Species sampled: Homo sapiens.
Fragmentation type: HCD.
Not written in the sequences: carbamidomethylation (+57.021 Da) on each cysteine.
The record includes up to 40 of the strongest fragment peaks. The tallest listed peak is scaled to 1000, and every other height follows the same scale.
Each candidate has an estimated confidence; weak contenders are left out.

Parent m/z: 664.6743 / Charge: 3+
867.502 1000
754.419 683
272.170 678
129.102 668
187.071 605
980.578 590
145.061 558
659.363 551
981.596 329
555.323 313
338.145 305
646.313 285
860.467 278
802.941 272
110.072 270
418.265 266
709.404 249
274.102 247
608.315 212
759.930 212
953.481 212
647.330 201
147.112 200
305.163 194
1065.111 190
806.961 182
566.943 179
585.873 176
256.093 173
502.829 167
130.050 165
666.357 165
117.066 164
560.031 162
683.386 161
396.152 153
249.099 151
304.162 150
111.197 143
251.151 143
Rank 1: SGENSTVAEHLIAQHSAIK
Match confidence: 99%
Modifications: none
Monoisotopic mass: 1991.0072 Da
Bond coverage: 11 of 18
Species: Homo sapiens
Measured neutral mass: 1991.001 Da
Residues whose order the peaks leave open: S1-G2, S5-V7, A8-H10, S16-I18
Peaks accounted for:
y8+ 867.50
y7+ 754.42
y1-H2O+ 129.10
int GE 187.07
y9+ 980.58
b2+ 145.06
y12++ 659.36
y5+ 555.32
int AEH 338.15
b13-H2O++ 646.31
y15++ 802.94
immonium H 110.07
y4+ 418.27
b3+ 274.10
y1+ 147.11
b3-H2O+ 256.09
y6-NH3+ 666.36
a2+ 117.07
y6+ 683.39
int HL 251.15